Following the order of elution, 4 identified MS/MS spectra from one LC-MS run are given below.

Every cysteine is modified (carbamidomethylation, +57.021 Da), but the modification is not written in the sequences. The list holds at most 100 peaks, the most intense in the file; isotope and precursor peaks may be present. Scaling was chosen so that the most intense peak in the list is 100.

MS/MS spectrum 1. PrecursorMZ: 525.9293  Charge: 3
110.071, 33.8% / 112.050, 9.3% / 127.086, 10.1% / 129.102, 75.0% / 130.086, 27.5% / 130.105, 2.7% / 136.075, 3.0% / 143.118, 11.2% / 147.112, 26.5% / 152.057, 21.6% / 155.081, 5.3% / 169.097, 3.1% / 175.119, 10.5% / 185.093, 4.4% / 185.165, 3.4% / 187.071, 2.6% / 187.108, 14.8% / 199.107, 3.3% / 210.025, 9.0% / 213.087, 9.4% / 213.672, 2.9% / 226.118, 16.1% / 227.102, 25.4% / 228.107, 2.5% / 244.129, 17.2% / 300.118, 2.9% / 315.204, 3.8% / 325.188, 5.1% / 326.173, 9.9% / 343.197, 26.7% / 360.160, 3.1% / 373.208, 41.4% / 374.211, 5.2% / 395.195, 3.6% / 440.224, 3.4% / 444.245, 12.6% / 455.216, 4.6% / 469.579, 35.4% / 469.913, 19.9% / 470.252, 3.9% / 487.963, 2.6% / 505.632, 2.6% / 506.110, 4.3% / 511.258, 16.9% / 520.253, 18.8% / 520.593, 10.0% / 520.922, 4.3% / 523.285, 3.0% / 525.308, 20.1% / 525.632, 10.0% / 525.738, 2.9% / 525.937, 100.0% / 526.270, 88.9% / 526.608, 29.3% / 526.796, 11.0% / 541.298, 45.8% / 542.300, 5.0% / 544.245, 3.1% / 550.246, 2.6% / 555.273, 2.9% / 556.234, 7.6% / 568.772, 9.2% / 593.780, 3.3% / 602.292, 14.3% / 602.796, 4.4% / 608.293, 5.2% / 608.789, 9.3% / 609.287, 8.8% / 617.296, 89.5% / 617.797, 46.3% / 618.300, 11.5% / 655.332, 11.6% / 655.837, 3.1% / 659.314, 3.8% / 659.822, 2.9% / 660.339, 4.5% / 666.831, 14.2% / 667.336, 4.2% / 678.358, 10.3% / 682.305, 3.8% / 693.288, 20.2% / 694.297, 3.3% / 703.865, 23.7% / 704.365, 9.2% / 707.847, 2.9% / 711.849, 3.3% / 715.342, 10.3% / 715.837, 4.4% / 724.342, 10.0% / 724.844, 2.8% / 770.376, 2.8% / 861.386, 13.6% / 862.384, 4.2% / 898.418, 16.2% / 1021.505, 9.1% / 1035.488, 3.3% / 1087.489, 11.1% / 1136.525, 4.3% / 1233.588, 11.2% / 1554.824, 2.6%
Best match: KDVPDSQQHPAPEK [99%]
Ions assigned: 110.071 -> imm H; 129.102 -> y1-H2O; 130.086 -> y1-NH3; 130.105 -> y1-H2O M+1; 147.112 -> y1; 169.097 -> internal PA; 185.093 -> internal PD-CO; 187.108 -> y3²⁺; 213.087 -> internal PD; 226.118 -> b2-H2O; 227.102 -> b2-NH3; 228.107 -> b2-NH3 M+1; 244.129 -> b2; 300.118 -> internal PDS; 315.204 -> a3; 325.188 -> b3-H2O; 326.173 -> b3-NH3; 343.197 -> b3; 373.208 -> y3; 374.211 -> y3 M+1; 395.195 -> y7-NH3²⁺; 444.245 -> y4; 511.258 -> y9²⁺; 520.253 -> prec-NH3³⁺; 520.593 -> prec-NH3³⁺ M+1; 523.285 -> y5-H2O; 541.298 -> y5; 542.300 -> y5 M+1; 555.273 -> b5; 556.234 -> internal PDSQQ; 568.772 -> y10²⁺; 593.780 -> b11-NH3²⁺; 602.292 -> b11²⁺; 602.796 -> b11²⁺ M+1; 608.293 -> y11-H2O²⁺; 608.789 -> y11-NH3²⁺; 609.287 -> y11-NH3²⁺ M+1; 617.296 -> y11²⁺; 617.797 -> y11²⁺ M+1; 618.300 -> y11²⁺ M+2; 660.339 -> y6-H2O; 666.831 -> y12²⁺; 667.336 -> y12²⁺ M+1; 678.358 -> y6; 715.342 -> b13²⁺; 724.342 -> y13²⁺; 724.844 -> y13²⁺ M+1; 770.376 -> b7; 898.418 -> b8; 1021.505 -> y9; 1035.488 -> b9; 1136.525 -> y10; 1233.588 -> y11

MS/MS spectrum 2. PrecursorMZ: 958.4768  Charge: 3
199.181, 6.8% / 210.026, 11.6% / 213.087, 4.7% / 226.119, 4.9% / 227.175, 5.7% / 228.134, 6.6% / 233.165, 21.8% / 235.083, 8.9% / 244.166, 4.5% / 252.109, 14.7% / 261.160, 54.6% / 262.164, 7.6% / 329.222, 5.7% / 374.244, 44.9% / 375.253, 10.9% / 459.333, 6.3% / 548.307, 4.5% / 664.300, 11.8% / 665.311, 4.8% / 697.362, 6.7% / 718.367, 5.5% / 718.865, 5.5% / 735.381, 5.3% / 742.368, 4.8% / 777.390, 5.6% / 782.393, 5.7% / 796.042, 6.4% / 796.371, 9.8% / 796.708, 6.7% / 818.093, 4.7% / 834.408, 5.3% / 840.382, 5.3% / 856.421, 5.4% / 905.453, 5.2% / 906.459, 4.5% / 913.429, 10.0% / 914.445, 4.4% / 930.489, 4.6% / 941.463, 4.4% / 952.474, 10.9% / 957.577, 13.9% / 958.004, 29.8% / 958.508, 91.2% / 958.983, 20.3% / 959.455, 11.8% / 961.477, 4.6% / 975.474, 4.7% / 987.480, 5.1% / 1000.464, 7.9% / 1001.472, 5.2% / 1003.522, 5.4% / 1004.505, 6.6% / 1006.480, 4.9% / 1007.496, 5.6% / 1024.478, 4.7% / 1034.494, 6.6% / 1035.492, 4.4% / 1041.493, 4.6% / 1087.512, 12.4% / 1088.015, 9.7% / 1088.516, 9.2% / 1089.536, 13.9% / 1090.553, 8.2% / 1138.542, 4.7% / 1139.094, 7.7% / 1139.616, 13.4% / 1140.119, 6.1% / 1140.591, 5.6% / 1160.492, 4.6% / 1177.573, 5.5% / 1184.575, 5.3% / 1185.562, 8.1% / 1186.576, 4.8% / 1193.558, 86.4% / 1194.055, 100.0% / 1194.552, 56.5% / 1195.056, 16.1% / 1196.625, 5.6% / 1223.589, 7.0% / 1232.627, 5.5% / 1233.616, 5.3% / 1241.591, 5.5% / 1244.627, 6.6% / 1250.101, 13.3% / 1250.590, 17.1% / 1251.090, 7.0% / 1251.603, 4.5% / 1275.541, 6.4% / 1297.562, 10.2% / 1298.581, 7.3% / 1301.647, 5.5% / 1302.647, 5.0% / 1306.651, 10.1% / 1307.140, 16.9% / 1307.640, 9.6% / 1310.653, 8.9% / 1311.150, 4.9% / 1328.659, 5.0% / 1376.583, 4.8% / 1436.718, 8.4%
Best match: FLLLPDAEAQLDREGDAGPETSTAVEK at M+1 [90%]
Ions assigned: 226.119 -> internal AGP; 233.165 -> a2; 261.160 -> b2; 262.164 -> b2 M+1; 374.244 -> b3; 718.367 -> y7-NH3; 735.381 -> y7; 952.474 -> prec-NH3³⁺; 961.477 -> y9; 987.480 -> y19²⁺; 1087.512 -> y21²⁺; 1088.015 -> y21²⁺ M+1; 1088.516 -> y21²⁺ M+2; 1089.536 -> y11; 1193.558 -> y23²⁺; 1194.055 -> y23²⁺ M+1; 1194.552 -> y23²⁺ M+2; 1195.056 -> y23²⁺ M+3; 1241.591 -> y24-NH3²⁺; 1250.101 -> y24²⁺; 1306.651 -> y25²⁺; 1436.718 -> prec²⁺

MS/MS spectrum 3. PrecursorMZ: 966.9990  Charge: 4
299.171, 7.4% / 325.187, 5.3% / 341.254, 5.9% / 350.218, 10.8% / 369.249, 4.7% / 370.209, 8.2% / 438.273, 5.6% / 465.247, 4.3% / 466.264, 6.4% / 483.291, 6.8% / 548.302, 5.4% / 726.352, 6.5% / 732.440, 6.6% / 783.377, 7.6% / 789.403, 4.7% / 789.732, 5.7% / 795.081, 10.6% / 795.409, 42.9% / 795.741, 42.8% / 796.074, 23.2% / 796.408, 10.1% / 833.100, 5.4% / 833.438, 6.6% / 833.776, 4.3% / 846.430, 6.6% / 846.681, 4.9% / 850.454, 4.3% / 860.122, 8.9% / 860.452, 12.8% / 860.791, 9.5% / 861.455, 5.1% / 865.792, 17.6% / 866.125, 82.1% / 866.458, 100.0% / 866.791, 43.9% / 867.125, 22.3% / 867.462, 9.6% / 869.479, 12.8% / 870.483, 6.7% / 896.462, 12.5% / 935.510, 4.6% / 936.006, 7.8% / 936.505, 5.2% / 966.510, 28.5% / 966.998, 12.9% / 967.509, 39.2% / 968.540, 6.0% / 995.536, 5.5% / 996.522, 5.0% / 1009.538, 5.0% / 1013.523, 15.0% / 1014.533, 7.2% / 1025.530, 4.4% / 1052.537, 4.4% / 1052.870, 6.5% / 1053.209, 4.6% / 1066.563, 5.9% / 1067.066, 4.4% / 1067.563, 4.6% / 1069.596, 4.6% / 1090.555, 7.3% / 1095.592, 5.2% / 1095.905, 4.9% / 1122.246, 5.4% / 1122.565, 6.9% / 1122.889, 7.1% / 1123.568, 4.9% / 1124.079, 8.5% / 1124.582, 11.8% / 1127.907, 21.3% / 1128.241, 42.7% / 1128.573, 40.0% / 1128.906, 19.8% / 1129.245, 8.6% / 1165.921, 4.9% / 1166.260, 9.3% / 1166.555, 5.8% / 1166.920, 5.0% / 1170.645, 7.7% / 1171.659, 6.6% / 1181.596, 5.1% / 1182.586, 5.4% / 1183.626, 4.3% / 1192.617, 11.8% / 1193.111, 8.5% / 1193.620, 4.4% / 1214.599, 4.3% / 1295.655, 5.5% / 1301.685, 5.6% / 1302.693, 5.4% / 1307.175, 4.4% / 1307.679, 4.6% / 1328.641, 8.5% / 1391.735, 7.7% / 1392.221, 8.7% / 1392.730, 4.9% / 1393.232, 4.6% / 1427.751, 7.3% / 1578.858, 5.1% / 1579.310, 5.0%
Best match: LAALNPESNTAGLDIFAKFSAYIKNSNPALNDNLEK at M+1 [90%]
Ions assigned: 299.171 -> internal ALN; 325.187 -> internal LNP; 341.254 -> a4; 369.249 -> b4; 370.209 -> internal AALN; 466.264 -> b5-NH3; 483.291 -> b5; 795.409 -> y21³⁺; 795.741 -> y21³⁺ M+1; 796.074 -> y21³⁺ M+2; 796.408 -> y21³⁺ M+3; 833.100 -> y22³⁺; 833.438 -> y22³⁺ M+1; 833.776 -> y22³⁺ M+2; 1013.523 -> y9; 1014.533 -> y9 M+1; 1052.537 -> y29³⁺; 1052.870 -> y29³⁺ M+1; 1053.209 -> y29³⁺ M+2; 1066.563 -> b21²⁺; 1067.066 -> b21²⁺ M+1; 1067.563 -> b21²⁺ M+2; 1127.907 -> y31³⁺; 1128.241 -> y31³⁺ M+1; 1128.573 -> y31³⁺ M+2; 1128.906 -> y31³⁺ M+3; 1165.921 -> y32³⁺; 1166.260 -> y32³⁺ M+1; 1183.626 -> y21-H2O²⁺; 1192.617 -> y21²⁺; 1193.111 -> y21²⁺ M+1; 1193.620 -> y21²⁺ M+2; 1214.599 -> y11; 1328.641 -> y12; 1391.735 -> y25²⁺

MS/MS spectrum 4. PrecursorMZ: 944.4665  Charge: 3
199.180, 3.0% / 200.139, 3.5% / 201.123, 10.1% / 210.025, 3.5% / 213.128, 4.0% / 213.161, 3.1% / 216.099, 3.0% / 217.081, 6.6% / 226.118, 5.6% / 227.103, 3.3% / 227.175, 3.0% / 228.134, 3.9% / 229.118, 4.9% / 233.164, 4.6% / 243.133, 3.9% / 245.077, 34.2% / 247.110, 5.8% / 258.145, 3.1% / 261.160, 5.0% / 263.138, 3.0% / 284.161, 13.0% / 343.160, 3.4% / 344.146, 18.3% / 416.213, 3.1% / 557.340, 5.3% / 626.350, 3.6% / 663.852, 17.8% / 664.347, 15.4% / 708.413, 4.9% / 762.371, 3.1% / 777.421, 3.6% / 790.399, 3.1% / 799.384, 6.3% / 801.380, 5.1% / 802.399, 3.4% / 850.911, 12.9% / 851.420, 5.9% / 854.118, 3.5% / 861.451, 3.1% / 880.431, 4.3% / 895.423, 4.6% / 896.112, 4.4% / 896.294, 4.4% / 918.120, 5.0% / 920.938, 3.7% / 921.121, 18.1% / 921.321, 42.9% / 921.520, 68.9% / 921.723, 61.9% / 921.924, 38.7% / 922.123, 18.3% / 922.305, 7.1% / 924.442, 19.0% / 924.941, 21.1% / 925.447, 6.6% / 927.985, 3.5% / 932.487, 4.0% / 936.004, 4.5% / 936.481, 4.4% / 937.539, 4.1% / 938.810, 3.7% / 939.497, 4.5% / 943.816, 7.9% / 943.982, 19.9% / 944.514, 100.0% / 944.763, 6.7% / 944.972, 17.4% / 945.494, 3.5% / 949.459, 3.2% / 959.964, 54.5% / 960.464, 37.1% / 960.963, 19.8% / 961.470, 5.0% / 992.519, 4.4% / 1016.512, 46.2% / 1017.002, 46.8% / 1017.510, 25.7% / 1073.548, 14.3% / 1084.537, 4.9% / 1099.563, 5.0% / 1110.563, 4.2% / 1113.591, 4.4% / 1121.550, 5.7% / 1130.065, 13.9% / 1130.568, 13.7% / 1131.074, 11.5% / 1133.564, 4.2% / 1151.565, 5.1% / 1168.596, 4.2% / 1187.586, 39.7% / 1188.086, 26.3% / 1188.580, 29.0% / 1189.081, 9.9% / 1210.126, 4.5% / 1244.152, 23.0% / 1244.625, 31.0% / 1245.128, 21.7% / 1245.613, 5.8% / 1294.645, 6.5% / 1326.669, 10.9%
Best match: DEVLDNLLAFVCDIRPEIHENYR at M+1 [90%]
Ions assigned: 217.081 -> a2; 245.077 -> b2; 343.160 -> internal LDN; 344.146 -> b3; 416.213 -> y6²⁺; 663.852 -> y10²⁺; 799.384 -> b7; 801.380 -> y12²⁺; 850.911 -> y13²⁺; 924.442 -> y14²⁺; 924.941 -> y14²⁺ M+1; 925.447 -> y14²⁺ M+2; 959.964 -> y15²⁺; 960.464 -> y15²⁺ M+1; 960.963 -> y15²⁺ M+2; 961.470 -> y15²⁺ M+3; 1016.512 -> y16²⁺; 1121.550 -> y18-NH3²⁺; 1130.065 -> y18²⁺; 1130.568 -> y18²⁺ M+1; 1131.074 -> y18²⁺ M+2; 1187.586 -> y19²⁺; 1188.086 -> y19²⁺ M+1; 1188.580 -> y19²⁺ M+2; 1189.081 -> y19²⁺ M+3

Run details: organism=Homo sapiens. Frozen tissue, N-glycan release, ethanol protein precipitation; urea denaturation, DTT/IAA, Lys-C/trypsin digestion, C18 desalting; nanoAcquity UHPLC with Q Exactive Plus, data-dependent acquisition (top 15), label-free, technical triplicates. Recorded for this sample: material: lung tissue; clinical group: lung adenocarcinoma tumor; method: nanoLC-MS/MS, Q Exactive Plus, data-dependent, label-free. The digesting enzyme was trypsin. These are HCD spectra.